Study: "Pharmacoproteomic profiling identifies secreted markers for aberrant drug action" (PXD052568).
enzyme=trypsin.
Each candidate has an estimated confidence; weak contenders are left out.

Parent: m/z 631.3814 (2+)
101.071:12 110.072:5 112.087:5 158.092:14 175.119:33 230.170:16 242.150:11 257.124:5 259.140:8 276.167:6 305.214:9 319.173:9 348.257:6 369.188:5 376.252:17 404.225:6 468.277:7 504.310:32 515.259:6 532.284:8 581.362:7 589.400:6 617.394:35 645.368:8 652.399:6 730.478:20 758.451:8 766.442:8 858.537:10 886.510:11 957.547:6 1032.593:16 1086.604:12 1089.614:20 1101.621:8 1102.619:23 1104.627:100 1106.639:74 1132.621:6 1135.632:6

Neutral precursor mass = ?
Taking the proton mass 1.00728 off the m/z and then multiplying by 2 gives 1260.748 Da.

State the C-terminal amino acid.
Residue: arginine (R).

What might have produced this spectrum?
(tmtpro)-AQLLQQTR (confidence 99%)

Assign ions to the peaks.
101.071  immonium Q
112.087  immonium R-NH3
158.092  y1-NH3
175.119  y1
259.140  y2-NH3
276.167  y2
305.214  intact tag
348.257  a1
376.252  b1
404.225  y3
504.310  b2
515.259  y4-NH3
532.284  y4
589.400  a3
617.394  b3
645.368  y5
730.478  b4
758.451  y6
858.537  b5
886.510  y7

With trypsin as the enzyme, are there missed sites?
Zero missed sites.

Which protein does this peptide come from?
Conserved oligomeric Golgi complex subunit 8 (COG8, Q96MW5), residues 73 to 80.

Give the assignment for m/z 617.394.
The peak at m/z 617.394 is assigned to b3, which represents the first 3 residues (AQL), charge 1+.

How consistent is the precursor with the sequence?
Calc. m/z 631.3810, error +0.6 ppm.